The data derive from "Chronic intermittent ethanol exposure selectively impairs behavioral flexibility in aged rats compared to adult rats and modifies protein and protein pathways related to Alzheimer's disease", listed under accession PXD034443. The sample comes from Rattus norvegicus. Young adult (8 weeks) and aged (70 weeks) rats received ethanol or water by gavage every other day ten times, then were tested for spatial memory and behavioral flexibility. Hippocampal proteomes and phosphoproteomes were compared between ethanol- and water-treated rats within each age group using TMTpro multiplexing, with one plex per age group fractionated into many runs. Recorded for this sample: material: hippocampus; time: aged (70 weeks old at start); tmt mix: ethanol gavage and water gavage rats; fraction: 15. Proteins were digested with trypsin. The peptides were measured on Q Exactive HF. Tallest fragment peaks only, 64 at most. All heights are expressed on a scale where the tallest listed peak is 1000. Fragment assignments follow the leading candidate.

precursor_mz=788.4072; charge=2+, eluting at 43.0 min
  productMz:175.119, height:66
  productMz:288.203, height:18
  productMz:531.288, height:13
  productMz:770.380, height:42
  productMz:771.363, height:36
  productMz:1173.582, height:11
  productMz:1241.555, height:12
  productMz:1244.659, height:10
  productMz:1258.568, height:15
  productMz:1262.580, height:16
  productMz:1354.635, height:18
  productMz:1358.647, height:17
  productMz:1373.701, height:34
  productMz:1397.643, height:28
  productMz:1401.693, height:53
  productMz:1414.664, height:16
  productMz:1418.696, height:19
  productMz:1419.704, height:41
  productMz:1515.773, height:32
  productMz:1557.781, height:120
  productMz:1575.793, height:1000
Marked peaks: 175.12 = y1 +R | 1173.58 = b8 | 1401.69 = b10 +VE | 1373.70 = a10
Interpretation: (tmtpro)-EQVANSAFVER with a sodium ion in place of a proton (+21.982 Da) (unlocalised)
How sure: 40%
Neutral mass: 1574.800 Da